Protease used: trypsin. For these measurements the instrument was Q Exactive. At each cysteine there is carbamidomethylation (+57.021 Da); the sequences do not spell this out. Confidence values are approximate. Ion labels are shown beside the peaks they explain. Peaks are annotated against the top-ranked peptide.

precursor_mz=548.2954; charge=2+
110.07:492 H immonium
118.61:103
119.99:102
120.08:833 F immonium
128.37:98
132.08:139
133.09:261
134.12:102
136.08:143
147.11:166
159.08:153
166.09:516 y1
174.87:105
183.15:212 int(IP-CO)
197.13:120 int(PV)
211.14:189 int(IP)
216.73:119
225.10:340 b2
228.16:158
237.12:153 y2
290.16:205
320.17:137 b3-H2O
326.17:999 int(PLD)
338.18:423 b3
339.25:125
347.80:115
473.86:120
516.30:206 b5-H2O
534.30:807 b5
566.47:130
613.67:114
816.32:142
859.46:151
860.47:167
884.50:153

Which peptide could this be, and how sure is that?
  HSIPVPLDAF, probability 99%